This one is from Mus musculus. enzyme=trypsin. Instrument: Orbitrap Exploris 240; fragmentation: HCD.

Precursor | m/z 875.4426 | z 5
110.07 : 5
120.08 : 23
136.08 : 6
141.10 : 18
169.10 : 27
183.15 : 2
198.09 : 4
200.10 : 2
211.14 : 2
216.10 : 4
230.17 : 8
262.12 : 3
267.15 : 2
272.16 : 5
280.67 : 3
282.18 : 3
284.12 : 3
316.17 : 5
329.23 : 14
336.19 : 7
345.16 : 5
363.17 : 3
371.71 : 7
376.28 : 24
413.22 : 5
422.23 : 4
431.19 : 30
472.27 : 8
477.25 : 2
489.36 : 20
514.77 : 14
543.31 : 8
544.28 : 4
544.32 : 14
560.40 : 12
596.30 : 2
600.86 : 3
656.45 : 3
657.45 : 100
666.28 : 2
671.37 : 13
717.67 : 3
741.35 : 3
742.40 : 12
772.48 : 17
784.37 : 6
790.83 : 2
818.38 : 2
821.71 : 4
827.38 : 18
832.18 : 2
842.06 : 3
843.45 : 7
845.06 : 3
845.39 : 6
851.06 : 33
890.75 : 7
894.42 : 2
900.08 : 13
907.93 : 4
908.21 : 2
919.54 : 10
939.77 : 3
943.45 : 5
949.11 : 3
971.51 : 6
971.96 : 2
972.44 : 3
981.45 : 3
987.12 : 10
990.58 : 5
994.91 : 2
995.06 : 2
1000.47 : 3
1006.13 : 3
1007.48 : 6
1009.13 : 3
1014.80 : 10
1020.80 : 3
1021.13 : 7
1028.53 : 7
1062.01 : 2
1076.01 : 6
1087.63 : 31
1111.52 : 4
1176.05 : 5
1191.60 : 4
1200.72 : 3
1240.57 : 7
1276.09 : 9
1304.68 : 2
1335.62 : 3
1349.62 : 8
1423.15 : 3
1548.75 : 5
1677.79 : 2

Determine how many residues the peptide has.
It contains 37 residues.

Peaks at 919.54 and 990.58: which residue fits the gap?
Delta = 71.04; match: alanine (A) (residue mass 71.04).

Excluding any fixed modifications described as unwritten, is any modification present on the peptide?
Yes. Modification entry: a TMT 6/10/11-plex tag on the N-terminus and a TMT 6/10/11-plex tag on K37.

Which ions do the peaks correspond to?
110.07: immonium H; 120.08: immonium F; 136.08: immonium Y; 141.10: internal PA-CO; 169.10: internal PA; 183.15: internal LP-CO; 198.09: internal NT-H2O; 200.10: internal QA; 211.14: internal LP; 216.10: internal NT; 230.17: intact tag; 262.12: internal FN; 282.18: internal LPA; 284.12: internal DPA; 316.17: internal PAF; 329.23: y4++; 345.16: internal FNT-H2O; 363.17: internal FNT; 376.28: y1+; 431.19: internal PAFD; 472.27: b3+; 489.36: y2+; 543.31: b4+; 544.32: y8++; 560.40: y3+; 600.86: y9++; 657.45: y4+; 671.37: b5+; 717.67: b19+++; 741.35: b20+++; 742.40: b6+; 772.48: y5+; 784.37: b21+++; 827.38: b22+++; 843.45: b7+; 851.06: b23+++; 900.08: b24+++; 907.93: b15++; 919.54: y6+; 943.45: b16++; 949.11: b25+++; 971.51: b8+; 971.96: b17++; 987.12: b26+++; 990.58: y7+; 1007.48: b18++; 1020.80: b27+++; 1021.13: b27+++ isotope; 1028.53: b9+; 1076.01: b19++; 1087.63: y8+; 1111.52: b20++; 1176.05: b21++; 1191.60: b10+; 1200.72: y9+; 1240.57: b22++; 1276.09: b23++; 1304.68: b11+; 1349.62: b24++; 1423.15: b25++; 1548.75: b13+; 1677.79: b14+

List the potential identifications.
[TMT6plex]-GGQAQATQGYLEDEHAGAHAEEAFFNTILPAFDPALK[TMT6plex]
P(correct): 0.99

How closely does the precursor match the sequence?
Expected m/z 875.4434; deviation -0.9 ppm.